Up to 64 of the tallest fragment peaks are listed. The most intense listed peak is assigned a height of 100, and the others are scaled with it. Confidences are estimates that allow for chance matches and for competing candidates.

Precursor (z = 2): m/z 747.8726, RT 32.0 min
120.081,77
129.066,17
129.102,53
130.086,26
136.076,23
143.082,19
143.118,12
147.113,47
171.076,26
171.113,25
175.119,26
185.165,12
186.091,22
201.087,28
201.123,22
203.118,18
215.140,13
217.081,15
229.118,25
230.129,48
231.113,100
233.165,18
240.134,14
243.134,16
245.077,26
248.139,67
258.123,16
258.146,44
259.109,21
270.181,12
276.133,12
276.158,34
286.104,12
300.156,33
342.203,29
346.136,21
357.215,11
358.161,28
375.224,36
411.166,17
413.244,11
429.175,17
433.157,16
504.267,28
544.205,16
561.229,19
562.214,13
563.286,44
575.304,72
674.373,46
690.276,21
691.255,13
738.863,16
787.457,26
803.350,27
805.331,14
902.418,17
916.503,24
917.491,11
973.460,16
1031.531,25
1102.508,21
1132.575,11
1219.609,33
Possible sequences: {"QFSTDELVAEVEK": "high"}
Precursor mass error: +3.8 ppm; Explained intensity: 67%; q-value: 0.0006; Neutral mass: 1493.731 Da
Fragment ions:
147.113  y1
276.158  y2
375.224  y3
504.267  y4
575.304  y5
674.373  y6
787.457  y7
916.503  y8
1031.531  y9
1132.575  y10
1219.609  y11
276.133  b2
129.102  y1-H2O
130.086  y1-NH3
258.146  y2-H2O
357.215  y3-H2O
258.123  b2-H2O
259.109  b2-NH3
561.229  b5-H2O
562.214  b5-NH3
690.276  b6-H2O
691.255  b6-NH3
973.460  b9-H2O
1102.508  b10-H2O
248.139  a2
738.863  prec-H2O 2+
143.118  int VA-CO
171.113  int VA
201.087  int AE
201.123  int EV-CO
215.140  int EL-CO
217.081  int TD
229.118  int EV
243.134  int EL
245.077  int DE
300.156  int VAE
342.203  int ELV
358.161  int DEL
433.157  int STDE
120.081  imm. F

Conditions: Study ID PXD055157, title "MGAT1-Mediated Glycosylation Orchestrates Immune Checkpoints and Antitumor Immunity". The sample originates from Homo sapiens. Sample details: strain: MDA-MB-468; material: cell lysate; extract: anti-Flag immunopurification, on-bead digest. Digestion enzyme: trypsin. Data were collected with HCD fragmentation on Q Exactive Plus.